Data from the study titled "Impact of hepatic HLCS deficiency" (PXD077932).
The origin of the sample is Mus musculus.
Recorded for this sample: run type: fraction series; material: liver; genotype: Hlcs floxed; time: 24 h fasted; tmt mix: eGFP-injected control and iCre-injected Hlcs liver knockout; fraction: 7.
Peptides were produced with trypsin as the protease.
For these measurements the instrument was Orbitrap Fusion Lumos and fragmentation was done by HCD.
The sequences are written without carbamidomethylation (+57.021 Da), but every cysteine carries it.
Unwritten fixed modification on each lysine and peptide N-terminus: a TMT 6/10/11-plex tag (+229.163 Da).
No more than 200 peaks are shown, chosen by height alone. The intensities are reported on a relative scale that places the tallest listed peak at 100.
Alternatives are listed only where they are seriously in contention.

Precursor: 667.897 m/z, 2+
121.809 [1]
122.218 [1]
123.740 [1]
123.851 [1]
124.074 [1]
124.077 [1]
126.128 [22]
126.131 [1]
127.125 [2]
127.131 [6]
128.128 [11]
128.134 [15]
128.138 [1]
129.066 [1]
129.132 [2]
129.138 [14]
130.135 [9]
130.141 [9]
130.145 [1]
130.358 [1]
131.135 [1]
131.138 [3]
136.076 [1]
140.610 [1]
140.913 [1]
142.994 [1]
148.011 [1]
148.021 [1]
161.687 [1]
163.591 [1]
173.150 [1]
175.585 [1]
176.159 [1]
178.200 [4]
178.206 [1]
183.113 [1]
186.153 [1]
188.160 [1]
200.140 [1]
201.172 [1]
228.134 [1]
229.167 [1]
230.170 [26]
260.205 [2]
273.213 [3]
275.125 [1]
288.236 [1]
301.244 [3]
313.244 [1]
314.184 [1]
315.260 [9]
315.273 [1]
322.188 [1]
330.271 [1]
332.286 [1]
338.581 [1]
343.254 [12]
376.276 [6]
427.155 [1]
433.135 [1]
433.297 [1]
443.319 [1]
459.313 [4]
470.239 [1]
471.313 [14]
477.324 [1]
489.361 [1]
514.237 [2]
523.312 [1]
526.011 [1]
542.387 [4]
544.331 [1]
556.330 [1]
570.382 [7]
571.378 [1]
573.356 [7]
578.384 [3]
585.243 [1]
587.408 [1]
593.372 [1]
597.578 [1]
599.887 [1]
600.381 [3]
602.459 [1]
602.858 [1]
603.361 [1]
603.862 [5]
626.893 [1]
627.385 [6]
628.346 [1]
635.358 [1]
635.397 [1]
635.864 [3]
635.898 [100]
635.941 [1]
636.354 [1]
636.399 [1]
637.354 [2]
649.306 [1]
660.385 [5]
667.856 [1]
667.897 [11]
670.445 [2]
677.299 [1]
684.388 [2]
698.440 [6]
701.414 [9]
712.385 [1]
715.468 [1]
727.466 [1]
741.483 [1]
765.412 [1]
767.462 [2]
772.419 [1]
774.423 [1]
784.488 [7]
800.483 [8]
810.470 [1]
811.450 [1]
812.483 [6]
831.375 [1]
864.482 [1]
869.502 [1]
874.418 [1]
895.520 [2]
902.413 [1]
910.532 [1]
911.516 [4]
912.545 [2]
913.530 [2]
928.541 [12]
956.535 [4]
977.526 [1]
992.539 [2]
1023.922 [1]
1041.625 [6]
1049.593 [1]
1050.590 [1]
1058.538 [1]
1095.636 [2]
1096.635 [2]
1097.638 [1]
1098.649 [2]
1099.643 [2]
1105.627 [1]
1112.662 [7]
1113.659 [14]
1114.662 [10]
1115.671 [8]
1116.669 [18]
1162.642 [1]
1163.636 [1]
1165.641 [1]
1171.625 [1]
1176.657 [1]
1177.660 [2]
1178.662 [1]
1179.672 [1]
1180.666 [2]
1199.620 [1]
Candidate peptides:
1. IQVQNM[+15.9949]K (0.99)
Mods: oxidation on M6; Cleavages seen: 6 of 6; Residues the ladder does not order: none
Identified fragments: 635.90 precursor-64^2 | 230.17 cleaved tag | 126.13 tag reporter | 128.13 tag reporter | 471.31 b2 | 129.14 tag reporter | 928.54 y6-64 | 343.25 b1 | 667.90 precursor^2 | 128.13 tag reporter | 130.14 tag reporter | 701.41 y4-64 | 130.14 tag reporter | 315.26 a1 | 800.48 y5-64 | 573.36 y3-64 | 570.38 b3 | 784.49 a5 | 698.44 b4 | 376.28 y1 | 812.48 b5 | 127.13 tag reporter | 542.39 a3 | 459.31 y2-64 | 131.14 tag reporter | 895.52 b6-64 | 670.45 a4 | 992.54 y6 | 637.35 y3 | 129.13 tag reporter | 127.13 tag reporter | 443.32 a2 | 864.48 y5 | 765.41 y4 | 636.40 precursor-64^2 M+1 | 523.31 y2 | 126.13 tag reporter | 128.14 tag reporter | 130.15 tag reporter | 131.14 tag reporter